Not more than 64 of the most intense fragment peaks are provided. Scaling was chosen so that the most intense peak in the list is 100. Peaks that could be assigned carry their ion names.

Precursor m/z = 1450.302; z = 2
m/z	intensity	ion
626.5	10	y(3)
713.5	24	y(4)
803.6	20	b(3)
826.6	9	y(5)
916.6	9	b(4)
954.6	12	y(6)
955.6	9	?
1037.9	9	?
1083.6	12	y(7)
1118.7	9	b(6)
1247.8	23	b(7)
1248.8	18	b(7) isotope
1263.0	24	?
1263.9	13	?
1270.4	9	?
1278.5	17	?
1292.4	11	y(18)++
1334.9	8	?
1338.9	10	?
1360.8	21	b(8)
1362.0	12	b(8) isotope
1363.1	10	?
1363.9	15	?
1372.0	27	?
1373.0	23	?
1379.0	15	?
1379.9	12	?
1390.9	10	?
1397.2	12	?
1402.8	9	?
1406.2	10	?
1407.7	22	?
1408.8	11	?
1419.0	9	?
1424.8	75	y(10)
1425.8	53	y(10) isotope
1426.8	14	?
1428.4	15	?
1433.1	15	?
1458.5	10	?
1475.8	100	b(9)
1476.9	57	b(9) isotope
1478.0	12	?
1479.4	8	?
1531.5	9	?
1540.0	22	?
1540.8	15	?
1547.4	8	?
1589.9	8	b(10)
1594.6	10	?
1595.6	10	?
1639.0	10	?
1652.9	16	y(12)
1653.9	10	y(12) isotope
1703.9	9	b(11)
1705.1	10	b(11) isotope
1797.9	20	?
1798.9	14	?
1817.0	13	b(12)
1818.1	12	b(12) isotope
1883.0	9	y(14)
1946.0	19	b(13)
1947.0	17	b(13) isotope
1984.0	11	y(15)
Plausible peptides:
* (tmt)-SK(tmt)ELTTEIDNNIEQISSYK(tmt) (0.99)
Formula: C118[13C]12H214N27[15N]3O43; Calculated monoisotopic mass: 2898.5795 Da; Cleavages seen: 15 of 18; Species: Homo sapiens; Observed mass: 2898.589 Da

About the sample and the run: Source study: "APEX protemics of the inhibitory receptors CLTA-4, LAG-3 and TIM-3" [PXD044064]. Sample species: Mus musculus. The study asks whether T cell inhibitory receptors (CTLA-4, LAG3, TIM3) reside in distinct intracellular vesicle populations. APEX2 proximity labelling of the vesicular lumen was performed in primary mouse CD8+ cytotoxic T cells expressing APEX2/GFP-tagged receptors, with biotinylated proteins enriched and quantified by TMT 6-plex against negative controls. Experimental condition: strain: CL4 TCR transgenic BALB/c; material: CD8+ cytotoxic T cells; medium: IL-2 medium; extract: streptavidin pull-down of APEX2 biotinylated proteins. Digest: trypsin. Measured on Orbitrap Fusion (CID). The fragment scans are low resolution (about ±0.5 m/z).